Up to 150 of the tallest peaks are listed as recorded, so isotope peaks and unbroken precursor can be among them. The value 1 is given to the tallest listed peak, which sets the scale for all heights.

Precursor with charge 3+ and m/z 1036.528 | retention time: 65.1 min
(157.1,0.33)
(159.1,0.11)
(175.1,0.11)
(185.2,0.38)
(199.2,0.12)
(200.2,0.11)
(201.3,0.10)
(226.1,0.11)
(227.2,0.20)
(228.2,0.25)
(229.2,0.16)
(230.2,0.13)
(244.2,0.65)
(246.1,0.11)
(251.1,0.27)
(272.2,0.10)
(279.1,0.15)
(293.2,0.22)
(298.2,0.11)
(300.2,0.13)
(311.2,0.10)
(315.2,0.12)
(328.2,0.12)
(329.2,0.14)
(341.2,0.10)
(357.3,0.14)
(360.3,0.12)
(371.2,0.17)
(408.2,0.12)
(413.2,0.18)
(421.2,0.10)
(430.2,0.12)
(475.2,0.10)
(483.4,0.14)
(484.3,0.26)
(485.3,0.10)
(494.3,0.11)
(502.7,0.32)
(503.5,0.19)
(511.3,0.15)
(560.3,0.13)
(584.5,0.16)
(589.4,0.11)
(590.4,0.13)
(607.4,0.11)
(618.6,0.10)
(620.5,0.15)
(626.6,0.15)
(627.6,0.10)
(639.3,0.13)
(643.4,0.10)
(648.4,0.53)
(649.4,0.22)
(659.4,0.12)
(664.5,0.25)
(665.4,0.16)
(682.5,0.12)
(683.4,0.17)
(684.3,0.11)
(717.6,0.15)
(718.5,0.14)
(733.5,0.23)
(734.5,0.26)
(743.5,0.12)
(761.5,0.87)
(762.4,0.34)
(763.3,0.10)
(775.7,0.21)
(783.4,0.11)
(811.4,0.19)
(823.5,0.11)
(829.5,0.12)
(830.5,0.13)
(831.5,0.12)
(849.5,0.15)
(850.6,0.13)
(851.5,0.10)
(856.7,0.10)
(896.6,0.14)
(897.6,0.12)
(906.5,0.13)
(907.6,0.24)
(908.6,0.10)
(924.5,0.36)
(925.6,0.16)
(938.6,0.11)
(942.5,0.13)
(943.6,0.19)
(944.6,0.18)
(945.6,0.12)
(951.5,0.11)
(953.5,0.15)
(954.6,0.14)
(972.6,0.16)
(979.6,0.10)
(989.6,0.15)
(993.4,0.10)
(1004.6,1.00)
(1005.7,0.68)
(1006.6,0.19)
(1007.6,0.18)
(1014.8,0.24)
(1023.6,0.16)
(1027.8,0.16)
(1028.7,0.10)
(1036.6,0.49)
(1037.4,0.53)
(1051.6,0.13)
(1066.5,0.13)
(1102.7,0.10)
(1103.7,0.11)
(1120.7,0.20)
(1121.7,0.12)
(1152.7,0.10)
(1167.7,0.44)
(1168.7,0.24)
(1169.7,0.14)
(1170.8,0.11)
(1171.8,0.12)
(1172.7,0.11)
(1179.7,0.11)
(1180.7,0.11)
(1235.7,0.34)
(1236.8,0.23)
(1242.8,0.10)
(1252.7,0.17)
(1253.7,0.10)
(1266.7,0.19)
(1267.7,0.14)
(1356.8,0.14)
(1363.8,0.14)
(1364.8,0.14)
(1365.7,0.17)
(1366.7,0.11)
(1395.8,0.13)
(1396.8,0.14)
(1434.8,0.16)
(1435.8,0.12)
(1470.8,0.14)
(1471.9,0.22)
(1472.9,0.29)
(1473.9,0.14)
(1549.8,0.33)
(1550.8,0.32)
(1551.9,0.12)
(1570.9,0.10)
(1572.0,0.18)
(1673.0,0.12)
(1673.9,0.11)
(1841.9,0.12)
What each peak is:
244.2  y2
357.3  y3
494.3  y4
607.4  y5
664.5  y6
850.6  y7
907.6  y8
1004.6  y9
502.7  y9^2
1167.7  y10
584.5  y10^2
1266.7  y11
1395.8  y12
185.2  b2
298.2  b3
413.2  b4
484.3  b5
734.5  b7
849.5  b8
906.5  b9
1235.7  b12
618.6  b12^2
1363.8  b13
682.5  b13^2
1434.8  b14
1549.8  b15
775.7  b15^2
1841.9  b17
227.2  y2-NH3
590.4  y5-NH3
157.1  a2
1120.7  b11 or b21-H2O^2
159.1  imm(W)
485.3  b5 isotope
908.6  y8 isotope
1005.7  y9 isotope
1168.7  y10 isotope
1236.8  b12 isotope
1267.7  y11 isotope
1364.8  b13 isotope
1435.8  b14 isotope
1550.8  b15 isotope
Top hit: AIIDAIHDGTLDQADYEVYPGWGLHIPK (confidence 99%)
Modified residues: none; Elemental formula: C143H211N35O43; Calculated monoisotopic mass: 3106.5400 Da; From protein: phosphoenolpyruvate carboxykinase (ATP) (28H13.455, Q586V2); Protein positions: 436-463; Residues whose order the peaks leave open: A1-I2, I6-H7, T10-D12, P27-K28

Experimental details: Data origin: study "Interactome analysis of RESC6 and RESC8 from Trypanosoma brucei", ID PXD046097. The sample comes from Trypanosoma brucei. Recorded for this sample: strain: procyclic form 29-13; material: mitochondrial extract; extract: streptavidin pulldown of biotinylated proteins; genotype: parental (no TurboID). Digestion enzyme: trypsin. Recorded with HCD fragmentation (instrument: Orbitrap Fusion Lumos). Fragment m/z values are accurate only to about 0.5.